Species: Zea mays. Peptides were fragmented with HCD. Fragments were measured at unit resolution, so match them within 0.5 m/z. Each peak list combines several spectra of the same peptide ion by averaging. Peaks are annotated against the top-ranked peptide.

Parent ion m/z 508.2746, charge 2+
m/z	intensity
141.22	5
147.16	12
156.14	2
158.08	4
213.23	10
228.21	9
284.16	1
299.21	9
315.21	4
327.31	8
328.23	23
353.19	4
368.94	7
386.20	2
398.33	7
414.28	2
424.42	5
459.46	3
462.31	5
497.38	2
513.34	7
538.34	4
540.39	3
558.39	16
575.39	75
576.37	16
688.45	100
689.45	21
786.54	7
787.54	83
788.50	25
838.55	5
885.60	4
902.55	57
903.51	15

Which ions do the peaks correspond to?
147.16 -> y1; 328.23 -> b3; 538.34 -> b5-NH3; 558.39 -> y6-NH3; 575.39 -> y6; 576.37 -> y6 isotope; 688.45 -> y7; 689.45 -> y7 isotope; 787.54 -> y8; 788.50 -> y8 isotope; 885.60 -> y9-NH3; 902.55 -> y9; 903.51 -> y9 isotope

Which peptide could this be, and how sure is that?
1. LDVLNAAGDK (0.99)

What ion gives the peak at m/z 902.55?
m/z 902.55, ion y9, the last 9 residues (DVLNAAGDK), charge 1+.

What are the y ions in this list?
y1, y6, y7, y8 and y9.

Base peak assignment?
The signal at m/z 688.45 is annotated y7: the last 7 residues (LNAAGDK), charge 1+.

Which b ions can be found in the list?
b3.